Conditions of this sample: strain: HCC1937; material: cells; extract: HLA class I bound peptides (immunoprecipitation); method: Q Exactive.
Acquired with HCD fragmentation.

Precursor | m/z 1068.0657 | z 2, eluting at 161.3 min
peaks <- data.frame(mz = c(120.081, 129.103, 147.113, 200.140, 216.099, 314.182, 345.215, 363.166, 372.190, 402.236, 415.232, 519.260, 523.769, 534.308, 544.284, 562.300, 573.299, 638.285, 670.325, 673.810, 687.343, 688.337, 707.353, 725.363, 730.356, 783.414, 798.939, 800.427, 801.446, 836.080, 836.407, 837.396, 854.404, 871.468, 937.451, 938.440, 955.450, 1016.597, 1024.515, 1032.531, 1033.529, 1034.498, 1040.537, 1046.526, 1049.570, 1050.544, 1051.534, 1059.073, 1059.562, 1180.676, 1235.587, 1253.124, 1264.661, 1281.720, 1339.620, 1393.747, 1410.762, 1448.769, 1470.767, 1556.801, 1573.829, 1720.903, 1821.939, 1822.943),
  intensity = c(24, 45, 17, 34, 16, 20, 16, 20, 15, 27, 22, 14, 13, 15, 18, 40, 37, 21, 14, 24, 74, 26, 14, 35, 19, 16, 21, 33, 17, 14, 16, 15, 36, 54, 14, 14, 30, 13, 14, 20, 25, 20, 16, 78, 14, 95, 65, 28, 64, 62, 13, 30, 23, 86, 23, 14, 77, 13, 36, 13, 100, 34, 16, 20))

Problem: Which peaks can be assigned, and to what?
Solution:
147.113 → y(1) +K
345.215 → y(3) +PT
402.236 → y(4) +G
573.299 → y(6) +GN
687.343 → y(7) +N
800.427 → y(8) +I
871.468 → y(9) +A
1180.676 → y(12) +LPV
1281.720 → y(13) +T
1410.762 → y(14) +E
1573.829 → y(15) +Y
1720.903 → y(16) +F
1821.939 → y(17) +T
200.140 → b(2) +AK
314.182 → b(3) +N
415.232 → b(4) +T
562.300 → b(5) +F
725.363 → b(6) +Y
854.404 → b(7) +E
955.450 → b(8) +T
1264.661 → b(11) +LPV
1448.769 → b(13) +AI
129.103 → y(1)-H2O
670.325 → y(7)-NH3
1049.570 → y(11)-H2O
1393.747 → y(14)-NH3
1556.801 → y(15)-NH3
544.284 → b(5)-H2O
707.353 → b(6)-H2O
937.451 → b(8)-H2O
534.308 → a(5)
1059.562 → prec-NH3²⁺
216.099 → int NT
363.166 → int NTF
120.081 → imm(F)
1822.943 → y(17)+i

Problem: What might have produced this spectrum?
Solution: AKNTFYETLPVAINGNGPTK
Conf.: 98%

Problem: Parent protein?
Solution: Procollagen-lysine,2-oxoglutarate 5-dioxygenase 2 (PLOD2, O00469), residues 240 to 259.